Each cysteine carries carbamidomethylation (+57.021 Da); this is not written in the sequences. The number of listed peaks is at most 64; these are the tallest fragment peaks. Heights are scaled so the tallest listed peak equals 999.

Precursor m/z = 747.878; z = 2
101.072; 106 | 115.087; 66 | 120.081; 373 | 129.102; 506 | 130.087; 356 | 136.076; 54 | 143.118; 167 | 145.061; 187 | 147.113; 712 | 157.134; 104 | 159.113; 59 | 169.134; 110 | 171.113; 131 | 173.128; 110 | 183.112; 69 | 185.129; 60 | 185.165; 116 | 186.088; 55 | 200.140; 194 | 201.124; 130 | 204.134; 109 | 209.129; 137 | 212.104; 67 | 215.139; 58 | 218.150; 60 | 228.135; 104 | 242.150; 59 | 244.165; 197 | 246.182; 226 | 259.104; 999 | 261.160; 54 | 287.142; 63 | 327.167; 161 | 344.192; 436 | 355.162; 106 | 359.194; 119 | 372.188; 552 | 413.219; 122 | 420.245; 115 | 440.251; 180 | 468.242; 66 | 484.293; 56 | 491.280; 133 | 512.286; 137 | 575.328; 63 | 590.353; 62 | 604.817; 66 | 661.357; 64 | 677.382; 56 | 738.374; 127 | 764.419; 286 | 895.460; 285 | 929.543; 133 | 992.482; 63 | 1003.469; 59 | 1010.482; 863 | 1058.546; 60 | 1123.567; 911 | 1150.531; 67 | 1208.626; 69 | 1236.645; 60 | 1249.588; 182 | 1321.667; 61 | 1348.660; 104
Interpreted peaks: {"y1": 147.113, "y2": 246.182, "y4": 420.245, "y5": 491.280, "y6": 590.353, "y7": 677.382, "y8": 764.419, "y9": 895.460, "y10": 1010.482, "y11": 1123.567, "y12": 1236.645, "b2": 145.061, "b3": 259.104, "b4": 372.188, "y1-H2O": 129.102, "y1-NH3": 130.087, "y10-H2O": 992.482, "b4-NH3": 355.162, "b5-NH3": 468.242, "a4": 344.192, "internal VA-CO": 143.118, "internal VA": 171.113, "internal NI-CO": 200.140, "internal NI": 228.135}
Best hit: SGNIIN(deam)MSSVASSVK
Probability: 0.99
Alternative assignments: none close
Mods: deamidation on N6
Elemental formula: C61H107N17O24S
Calculated monoisotopic mass: 1493.7396 Da
Bonds covered: 12 of 14
Organism: Homo sapiens
Neutral mass: 1493.741 Da
Residues whose order the peaks leave open: S1-G2

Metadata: Organism: Homo sapiens. Conditions of this sample: method: Q Exactive, LC-MS/MS. The proteins were cleaved with trypsin. MS/MS fragmentation: HCD.